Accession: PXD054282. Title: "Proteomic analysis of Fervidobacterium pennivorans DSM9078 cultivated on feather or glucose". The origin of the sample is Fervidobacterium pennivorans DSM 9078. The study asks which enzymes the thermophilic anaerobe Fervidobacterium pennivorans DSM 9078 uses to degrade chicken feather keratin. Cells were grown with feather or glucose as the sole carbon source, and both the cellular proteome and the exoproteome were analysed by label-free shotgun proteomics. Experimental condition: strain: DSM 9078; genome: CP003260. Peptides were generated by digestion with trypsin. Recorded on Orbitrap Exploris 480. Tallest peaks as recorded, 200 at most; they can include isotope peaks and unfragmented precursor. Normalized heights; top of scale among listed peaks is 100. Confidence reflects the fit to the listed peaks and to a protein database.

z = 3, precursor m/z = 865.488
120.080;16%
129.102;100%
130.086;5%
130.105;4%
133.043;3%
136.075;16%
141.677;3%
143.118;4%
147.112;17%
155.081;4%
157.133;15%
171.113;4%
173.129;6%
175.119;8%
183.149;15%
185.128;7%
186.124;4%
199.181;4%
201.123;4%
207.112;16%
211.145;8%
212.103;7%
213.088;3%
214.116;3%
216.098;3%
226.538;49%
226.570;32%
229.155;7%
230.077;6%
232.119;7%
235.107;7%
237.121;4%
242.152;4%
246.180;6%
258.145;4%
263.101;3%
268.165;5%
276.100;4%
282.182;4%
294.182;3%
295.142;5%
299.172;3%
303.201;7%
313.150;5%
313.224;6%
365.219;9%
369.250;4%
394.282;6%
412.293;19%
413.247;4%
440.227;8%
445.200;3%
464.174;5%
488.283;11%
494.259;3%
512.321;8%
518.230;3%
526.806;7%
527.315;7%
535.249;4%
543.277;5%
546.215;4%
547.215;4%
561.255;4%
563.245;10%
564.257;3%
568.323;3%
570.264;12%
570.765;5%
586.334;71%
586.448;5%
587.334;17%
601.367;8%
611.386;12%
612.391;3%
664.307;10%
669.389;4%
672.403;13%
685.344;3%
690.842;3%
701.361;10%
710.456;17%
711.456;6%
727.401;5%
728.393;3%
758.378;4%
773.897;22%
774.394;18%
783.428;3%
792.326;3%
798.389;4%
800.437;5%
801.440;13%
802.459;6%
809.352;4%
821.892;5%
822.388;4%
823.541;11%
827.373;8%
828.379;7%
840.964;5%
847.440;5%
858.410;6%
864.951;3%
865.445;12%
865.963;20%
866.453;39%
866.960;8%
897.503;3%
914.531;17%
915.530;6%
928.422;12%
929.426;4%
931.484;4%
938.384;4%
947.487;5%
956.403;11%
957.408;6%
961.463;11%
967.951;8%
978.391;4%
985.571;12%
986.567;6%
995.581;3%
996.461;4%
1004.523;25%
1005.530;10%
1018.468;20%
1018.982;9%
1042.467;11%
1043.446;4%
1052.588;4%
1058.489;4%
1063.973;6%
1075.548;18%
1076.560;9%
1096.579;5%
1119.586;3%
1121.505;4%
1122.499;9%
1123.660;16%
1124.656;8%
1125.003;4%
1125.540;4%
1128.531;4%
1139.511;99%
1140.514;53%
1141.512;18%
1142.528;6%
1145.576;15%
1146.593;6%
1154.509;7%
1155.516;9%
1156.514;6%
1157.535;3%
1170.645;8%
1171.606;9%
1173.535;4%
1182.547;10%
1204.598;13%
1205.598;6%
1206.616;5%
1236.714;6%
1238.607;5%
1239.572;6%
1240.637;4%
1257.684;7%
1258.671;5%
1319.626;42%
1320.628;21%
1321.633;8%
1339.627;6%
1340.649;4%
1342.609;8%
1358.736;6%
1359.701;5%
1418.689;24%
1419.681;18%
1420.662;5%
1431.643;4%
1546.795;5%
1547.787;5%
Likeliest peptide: KANVVVVIGDGALTSGQALEALNQVK
ID confidence: 99%
Close rivals: none found
Monoisotopic mass: 2593.4439 Da
Intensity explained: 21%
Bond coverage: 19 of 25
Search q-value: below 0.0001
Protein match: 1-deoxy-D-xylulose-5-phosphate synthase (dxs, H9U9M2)
Organism: Fervidobacterium pennivorans
Order taken from the database: K1-V4, G9-D10, G16-Q17, N23-Q24
Peak labels: 129.102 -> y1-H2O; 130.086 -> y1-NH3; 130.105 -> y1-H2O 13C; 147.112 -> y1; 229.155 -> y2-NH3; 246.180 -> y2; 413.247 -> b4; 488.283 -> y4; 512.321 -> b5; 526.806 -> b11++; 601.367 -> y5; 611.386 -> b6; 612.391 -> b6 13C; 669.389 -> b14++; 672.403 -> y6; 710.456 -> b7; 711.456 -> b7 13C; 727.401 -> y14-H2O++; 783.428 -> y7-H2O; 800.437 -> y16++; 801.440 -> y7; 823.541 -> b8; 840.964 -> b18++; 897.503 -> b19++; 914.531 -> y8; 915.530 -> y8 13C; 985.571 -> y9; 986.567 -> y9 13C; 995.581 -> b10; 1096.579 -> y10-NH3; 1123.660 -> b12; 1124.656 -> b12 13C; 1170.645 -> y11; 1236.714 -> b13; 1240.637 -> y12-NH3; 1257.684 -> y12; 1358.736 -> y13